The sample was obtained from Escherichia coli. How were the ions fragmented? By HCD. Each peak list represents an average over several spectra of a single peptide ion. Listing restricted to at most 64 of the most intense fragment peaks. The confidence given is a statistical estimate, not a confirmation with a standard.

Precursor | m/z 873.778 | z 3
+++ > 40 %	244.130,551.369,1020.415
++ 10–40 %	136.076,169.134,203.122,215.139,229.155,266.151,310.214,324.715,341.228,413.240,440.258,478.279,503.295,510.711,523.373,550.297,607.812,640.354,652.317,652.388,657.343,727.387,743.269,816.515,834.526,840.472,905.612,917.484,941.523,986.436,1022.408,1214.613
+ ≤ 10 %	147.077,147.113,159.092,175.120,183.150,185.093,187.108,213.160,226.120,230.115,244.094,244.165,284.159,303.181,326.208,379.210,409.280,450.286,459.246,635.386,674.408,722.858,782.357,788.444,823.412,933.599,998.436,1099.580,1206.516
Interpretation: IAHGVPVGGELEM(+15.99)VDGTTLSHSLAGR [99%]
Calculated monoisotopic mass: 2618.3122 Da
Matched intensity: 29%
Taxon: Escherichia coli
Assigned peaks:
175.120 y1+
244.094 int. GGE
303.181 y3+
379.210 b4+
450.286 a5+
459.246 b10++
478.279 b5+
503.295 y5+
550.297 y11++
607.812 y12++
640.354 y6+
657.343 y13++
674.408 b7+
727.387 y7+
788.444 b9+
840.472 y8+
917.484 b10+
941.523 y9+
1099.580 y11+
1214.613 y12+